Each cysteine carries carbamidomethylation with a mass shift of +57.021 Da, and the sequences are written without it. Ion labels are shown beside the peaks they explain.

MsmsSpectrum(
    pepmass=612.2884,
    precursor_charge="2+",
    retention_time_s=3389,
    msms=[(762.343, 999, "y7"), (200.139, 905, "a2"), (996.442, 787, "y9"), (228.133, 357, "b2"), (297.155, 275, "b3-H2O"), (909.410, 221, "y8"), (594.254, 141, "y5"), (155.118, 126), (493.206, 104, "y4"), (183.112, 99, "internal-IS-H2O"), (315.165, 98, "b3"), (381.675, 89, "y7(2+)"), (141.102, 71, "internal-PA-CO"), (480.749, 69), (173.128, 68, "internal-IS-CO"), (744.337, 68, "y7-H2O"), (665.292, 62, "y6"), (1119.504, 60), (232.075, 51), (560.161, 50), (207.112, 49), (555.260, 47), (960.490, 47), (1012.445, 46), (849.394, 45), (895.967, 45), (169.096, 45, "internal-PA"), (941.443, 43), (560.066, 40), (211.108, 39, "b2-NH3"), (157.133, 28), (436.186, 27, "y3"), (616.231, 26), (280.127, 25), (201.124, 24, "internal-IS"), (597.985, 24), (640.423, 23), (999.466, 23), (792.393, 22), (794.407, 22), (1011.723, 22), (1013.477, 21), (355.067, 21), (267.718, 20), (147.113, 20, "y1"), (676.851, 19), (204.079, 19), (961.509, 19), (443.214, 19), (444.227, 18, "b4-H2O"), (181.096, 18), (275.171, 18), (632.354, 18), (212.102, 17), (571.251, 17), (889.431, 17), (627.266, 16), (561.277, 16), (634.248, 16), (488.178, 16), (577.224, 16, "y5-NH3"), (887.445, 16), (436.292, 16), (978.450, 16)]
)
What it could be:
#1 NISFPATGCQ(+0.98)K [very strong]
Mods: deamidation on Q10; Calculated mass: 1222.5652 Da; Mass error: -2.4 ppm; Intensity explained: 78%; Backbone bonds with an ion: 8 of 10; Observed mass: 1222.562 Da

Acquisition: Sample organism: Homo sapiens. Sample details: strain: NB4; material: cells; medium: RPMI-1640; method: label-free nanoLC-MS/MS, Q Exactive, Top10 HCD. Acquired with HCD fragmentation.